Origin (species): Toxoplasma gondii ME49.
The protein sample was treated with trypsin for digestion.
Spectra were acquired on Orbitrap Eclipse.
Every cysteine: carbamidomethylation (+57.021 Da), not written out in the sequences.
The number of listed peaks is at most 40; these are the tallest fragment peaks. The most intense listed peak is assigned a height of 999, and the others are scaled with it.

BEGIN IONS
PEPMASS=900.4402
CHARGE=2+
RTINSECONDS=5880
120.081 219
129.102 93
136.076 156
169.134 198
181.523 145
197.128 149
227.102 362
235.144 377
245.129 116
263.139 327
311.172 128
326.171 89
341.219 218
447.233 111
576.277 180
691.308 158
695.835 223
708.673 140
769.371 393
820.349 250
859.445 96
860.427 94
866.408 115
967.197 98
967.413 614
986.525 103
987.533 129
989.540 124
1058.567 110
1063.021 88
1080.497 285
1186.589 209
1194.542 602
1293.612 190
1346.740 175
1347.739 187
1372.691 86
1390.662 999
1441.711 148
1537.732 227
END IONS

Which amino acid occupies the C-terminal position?
Arginine, symbol R.

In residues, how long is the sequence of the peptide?
A total of 15 residues.

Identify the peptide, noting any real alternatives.
1. YVFPVNLFEDESGQR: 0.90

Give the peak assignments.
{"1390.662": "y(12)", "967.413": "y(8)", "1194.542": "y(10)", "769.371": "y(13)++", "235.144": "a(2)", "263.139": "b(2)", "1080.497": "y(9)", "820.349": "y(7)", "1537.732": "y(13)", "695.835": "y(12)++", "120.081": "F immonium", "169.134": "internal-PV-CO", "1293.612": "y(11)", "576.277": "y(5)", "691.308": "y(6)", "136.076": "Y immonium", "197.128": "internal-PV", "311.172": "internal-PVN", "245.129": "b(2)-H2O", "447.233": "y(4)"}

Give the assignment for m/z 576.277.
The peak at m/z 576.277 is assigned to y(5), which represents the last 5 residues (ESGQR), charge 1+.

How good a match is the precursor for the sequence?
The calculated m/z equals 900.4336; accordingly, the error equals +7.3 ppm.

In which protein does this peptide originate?
PH domain-containing protein (TGME49_202120, S8GEJ5), residues 1069 to 1083.